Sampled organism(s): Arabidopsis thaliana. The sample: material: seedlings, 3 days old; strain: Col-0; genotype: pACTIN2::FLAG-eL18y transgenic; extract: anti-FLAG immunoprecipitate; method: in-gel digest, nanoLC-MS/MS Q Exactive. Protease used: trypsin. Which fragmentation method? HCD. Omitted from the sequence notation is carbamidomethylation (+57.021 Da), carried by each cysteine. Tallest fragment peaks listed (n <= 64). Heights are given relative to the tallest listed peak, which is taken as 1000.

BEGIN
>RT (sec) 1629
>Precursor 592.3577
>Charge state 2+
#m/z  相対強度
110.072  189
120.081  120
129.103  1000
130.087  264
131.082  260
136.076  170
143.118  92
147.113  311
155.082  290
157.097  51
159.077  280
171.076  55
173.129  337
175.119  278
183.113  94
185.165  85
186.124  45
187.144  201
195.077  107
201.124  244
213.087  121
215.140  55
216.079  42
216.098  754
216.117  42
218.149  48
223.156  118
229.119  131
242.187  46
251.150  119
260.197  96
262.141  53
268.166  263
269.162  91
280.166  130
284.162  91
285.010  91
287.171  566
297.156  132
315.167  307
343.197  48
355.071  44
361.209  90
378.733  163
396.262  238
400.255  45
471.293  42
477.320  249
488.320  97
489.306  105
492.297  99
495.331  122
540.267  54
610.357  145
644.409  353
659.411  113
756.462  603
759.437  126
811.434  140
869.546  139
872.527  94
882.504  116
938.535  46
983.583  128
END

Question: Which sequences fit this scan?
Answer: SAGVLPGIKVDK - 99%

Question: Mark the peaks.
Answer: {"y1-H2O": 129.103, "y1-NH3": 130.087, "a2": 131.082, "y1": 147.113, "b2": 159.077, "b3": 216.098, "y2": 262.141, "LPG internal": 268.166, "a4": 287.171, "b4-H2O": 297.156, "b4": 315.167, "y3-H2O": 343.197, "y3": 361.209, "y7++": 378.733, "PGIK internal": 396.262, "y4-H2O": 471.293, "y4": 489.306, "PGIKV internal": 495.331, "PGIKVD internal": 610.357, "y6": 659.411, "y7": 756.462, "y8": 869.546}

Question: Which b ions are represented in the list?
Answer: b2, b3 and b4.

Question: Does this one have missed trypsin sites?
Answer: The enzyme failed to cut after K9, giving a count of 1.